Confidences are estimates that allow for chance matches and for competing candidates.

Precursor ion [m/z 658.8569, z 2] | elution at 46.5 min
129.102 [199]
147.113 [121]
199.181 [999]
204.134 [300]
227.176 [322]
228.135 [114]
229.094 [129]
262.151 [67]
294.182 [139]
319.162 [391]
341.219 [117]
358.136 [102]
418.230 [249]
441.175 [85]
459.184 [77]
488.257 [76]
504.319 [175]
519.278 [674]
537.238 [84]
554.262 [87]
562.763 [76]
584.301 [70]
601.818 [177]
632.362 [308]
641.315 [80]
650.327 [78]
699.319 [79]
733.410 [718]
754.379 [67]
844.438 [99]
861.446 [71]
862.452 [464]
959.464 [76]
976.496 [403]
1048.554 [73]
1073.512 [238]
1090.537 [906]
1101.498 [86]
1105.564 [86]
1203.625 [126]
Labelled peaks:
y1	147.113
y2	204.134
y3	319.162
y4	418.230
y5	519.278
y6	632.362
y7	733.410
y8	862.452
y9	976.496
y10	1090.537
y11	1203.625
b2	227.176
b3	341.219
b5	584.301
y1-H2O	129.102
y8-H2O	844.438
y9-NH3	959.464
y10-NH3	1073.512
a2	199.181
LN internal	228.135
NN internal	229.094
NNE internal	358.136
NNET internal	459.184
Possible sequences: {"ILNNETITVDGK": 0.99}
Modified residues: none
Formula: C56H97N15O21
Theoretical neutral mass: 1315.6983 Da
Explained intensity: 82%
Bond coverage: 11 of 11
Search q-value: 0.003
Neutral mass: 1315.699 Da
Order not shown by the fragments: none

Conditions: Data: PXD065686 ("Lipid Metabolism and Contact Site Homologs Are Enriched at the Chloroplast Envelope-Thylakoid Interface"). The sample material stems from Lathyrus oleraceus. The proteins had been digested by trypsin. MS used: Orbitrap Eclipse.